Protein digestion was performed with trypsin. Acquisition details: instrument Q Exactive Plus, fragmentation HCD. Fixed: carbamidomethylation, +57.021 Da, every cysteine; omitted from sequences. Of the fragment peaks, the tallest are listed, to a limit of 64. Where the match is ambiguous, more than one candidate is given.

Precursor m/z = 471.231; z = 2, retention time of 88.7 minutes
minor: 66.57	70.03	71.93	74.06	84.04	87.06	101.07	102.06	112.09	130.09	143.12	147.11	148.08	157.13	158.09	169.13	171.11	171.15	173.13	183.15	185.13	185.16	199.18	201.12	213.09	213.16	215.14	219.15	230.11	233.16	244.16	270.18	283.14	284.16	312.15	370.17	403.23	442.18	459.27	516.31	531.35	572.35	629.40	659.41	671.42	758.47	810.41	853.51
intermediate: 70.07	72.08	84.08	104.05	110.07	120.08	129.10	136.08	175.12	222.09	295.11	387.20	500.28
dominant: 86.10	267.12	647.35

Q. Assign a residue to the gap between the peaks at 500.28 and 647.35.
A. The spacing of 147.07 matches phenylalanine (F), whose residue mass is 147.07.

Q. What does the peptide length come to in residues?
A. Its length is 7 residues.

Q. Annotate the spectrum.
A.
mz,ion
175.12,y1 +R
387.20,y3 +PD
500.28,y4 +L
647.35,y5 +F
810.41,y6 +Y
295.11,b2 +MY
442.18,b3 +F
158.09,y1-NH3
370.17,y3-NH3
267.12,a2
213.09,int PD
70.07,immonium P
86.10,immonium L/I
104.05,immonium M
112.09,immonium R-NH3
120.08,immonium F
136.08,immonium Y

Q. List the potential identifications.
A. MYFLPDR - almost certain, 99%

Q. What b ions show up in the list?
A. b2 and b3.

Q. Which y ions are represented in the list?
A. y1, y3, y4, y5 and y6.

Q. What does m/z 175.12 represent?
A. m/z 175.12, ion y1, the last residue (R), charge 1+.

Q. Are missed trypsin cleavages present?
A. No, none.